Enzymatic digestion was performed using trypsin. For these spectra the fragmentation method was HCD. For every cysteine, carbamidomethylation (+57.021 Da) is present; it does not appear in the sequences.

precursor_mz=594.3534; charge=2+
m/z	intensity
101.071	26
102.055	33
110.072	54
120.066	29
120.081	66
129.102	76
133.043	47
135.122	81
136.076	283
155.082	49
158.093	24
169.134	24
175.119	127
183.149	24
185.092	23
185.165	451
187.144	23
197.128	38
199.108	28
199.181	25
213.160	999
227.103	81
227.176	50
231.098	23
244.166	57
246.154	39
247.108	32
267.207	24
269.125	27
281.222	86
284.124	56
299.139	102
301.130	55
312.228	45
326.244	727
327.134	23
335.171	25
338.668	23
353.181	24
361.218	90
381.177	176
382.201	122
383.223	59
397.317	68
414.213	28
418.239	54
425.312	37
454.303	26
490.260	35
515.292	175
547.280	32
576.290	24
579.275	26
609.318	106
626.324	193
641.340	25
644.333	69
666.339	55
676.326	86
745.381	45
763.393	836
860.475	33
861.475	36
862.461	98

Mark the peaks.
102.06 y(1)-H2O; 120.07 y(1); 155.08 internal-PG; 169.13 internal-VP-CO; 185.17 a(2); 197.13 internal-VP; 199.11 internal-PE-CO; 199.18 internal-LL-CO; 213.16 b(2); 227.10 internal-PE; 227.18 internal-LL; 231.10 y(2)-H2O; 284.12 internal-GPE; 326.24 b(3); 361.22 internal-PEK[+6.0201]; 381.18 internal-PGPE; 382.20 y(7)^2; 383.22 y(3); 397.32 a(4); 418.24 internal-GPEK[+6.0201]; 425.31 b(4); 490.26 internal-PEK[+6.0201]E; 515.29 internal-PGPEK[+6.0201]; 609.32 y(5); 644.33 internal-PGPEK[+6.0201]E; 666.34 y(6); 745.38 y(7)-H2O; 763.39 y(7); 862.46 y(8)

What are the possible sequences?
* VLLVPGPEK[+6.0201]ET - near certain

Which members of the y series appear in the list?
y1, y3, y5, y6, y7 and y8.

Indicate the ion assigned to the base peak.
That peak, m/z 213.160, is b(2): the first 2 residues (VL), charge 1+.

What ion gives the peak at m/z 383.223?
The ion y(3) gives the peak at m/z 383.223; it corresponds to the last 3 residues (KET), charge 1+.

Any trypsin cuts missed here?
No missed sites.